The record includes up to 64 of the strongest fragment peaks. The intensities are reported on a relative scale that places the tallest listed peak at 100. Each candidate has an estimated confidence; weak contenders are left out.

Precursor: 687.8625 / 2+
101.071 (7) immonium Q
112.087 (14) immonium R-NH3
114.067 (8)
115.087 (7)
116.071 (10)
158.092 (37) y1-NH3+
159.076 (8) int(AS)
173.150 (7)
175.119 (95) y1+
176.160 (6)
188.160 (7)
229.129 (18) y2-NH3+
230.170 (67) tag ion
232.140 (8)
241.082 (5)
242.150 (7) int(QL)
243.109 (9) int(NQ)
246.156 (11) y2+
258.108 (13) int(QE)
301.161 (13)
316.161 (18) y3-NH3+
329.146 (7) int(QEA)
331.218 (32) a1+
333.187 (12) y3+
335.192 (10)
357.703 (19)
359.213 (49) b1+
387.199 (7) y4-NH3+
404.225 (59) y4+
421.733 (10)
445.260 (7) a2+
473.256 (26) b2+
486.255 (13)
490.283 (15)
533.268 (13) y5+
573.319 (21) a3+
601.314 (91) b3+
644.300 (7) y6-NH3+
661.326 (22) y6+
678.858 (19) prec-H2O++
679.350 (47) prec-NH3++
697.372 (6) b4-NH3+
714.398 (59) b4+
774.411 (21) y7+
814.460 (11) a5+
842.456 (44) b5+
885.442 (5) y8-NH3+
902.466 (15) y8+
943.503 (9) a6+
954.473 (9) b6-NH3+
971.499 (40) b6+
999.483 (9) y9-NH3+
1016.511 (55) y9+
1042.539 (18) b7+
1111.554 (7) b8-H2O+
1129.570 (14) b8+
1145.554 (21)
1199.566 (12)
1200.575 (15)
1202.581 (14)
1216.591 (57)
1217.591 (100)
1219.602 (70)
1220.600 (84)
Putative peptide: [+229.1629]-ENQLQEASAR - almost certain
PTMs: a TMT 6/10/11-plex tag on the N-terminus
Chemical formula: C53[13C]4H96N17[15N]O21
Monoisotopic mass: 1373.7102 Da
Mass error: +0.2 ppm
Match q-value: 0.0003
Protein: RCG44999 (Lrg1, A6KQZ8)
Residues: 142-151
Taxon: Rattus norvegicus
Residues the ladder does not order: none

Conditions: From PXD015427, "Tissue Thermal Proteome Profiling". Sample: Rattus norvegicus. The sample was digested using trypsin. MS/MS on Q Exactive, fragmentation by HCD.